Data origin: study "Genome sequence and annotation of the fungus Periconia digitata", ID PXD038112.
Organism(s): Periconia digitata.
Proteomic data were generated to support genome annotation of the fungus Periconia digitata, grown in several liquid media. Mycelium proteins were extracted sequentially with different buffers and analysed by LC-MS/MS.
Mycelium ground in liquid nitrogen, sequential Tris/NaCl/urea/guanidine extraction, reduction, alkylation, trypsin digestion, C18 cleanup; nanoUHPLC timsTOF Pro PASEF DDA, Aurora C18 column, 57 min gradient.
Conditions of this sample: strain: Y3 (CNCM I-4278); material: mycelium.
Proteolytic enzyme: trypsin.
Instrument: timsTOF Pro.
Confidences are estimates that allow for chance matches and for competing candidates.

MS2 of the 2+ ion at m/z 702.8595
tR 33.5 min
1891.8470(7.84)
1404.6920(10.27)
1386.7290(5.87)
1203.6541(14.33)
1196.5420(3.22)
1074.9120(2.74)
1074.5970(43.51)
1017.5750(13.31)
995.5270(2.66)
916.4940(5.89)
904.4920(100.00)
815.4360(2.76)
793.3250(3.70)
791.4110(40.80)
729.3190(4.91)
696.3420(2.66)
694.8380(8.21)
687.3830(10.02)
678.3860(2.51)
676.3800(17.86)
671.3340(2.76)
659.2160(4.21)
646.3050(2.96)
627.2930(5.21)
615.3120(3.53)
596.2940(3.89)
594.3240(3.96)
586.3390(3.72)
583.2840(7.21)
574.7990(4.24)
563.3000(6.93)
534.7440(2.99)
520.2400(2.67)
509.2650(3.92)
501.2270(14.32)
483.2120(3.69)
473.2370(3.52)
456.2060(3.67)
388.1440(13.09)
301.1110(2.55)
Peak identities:
- int. DQG, 301.1110
- b4, 388.1440
- b5-H2O, 483.2120
- b5, 501.2270
- y5, 563.3000
- b6-H2O, 596.2940
- y6, 676.3800
- y7, 791.4110
- y8, 904.4920
- y9, 1017.5750
- y10, 1074.5970
Best match: SDQGIIDITDSLK [confident, 99%]
Modifications: none | Formula: C59H101N15O24 | Calculated mass: 1403.7144 Da | Explained intensity: 65% | Backbone bonds with an ion: 6 of 12 | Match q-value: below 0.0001 | Protein match: DUF221-domain-containing protein (PDIGIT_LOCUS13420, A0A9W4UQG3) | Protein positions: 229-241 | Species: Periconia digitata | Order taken from the database: S1-Q3, T9-K13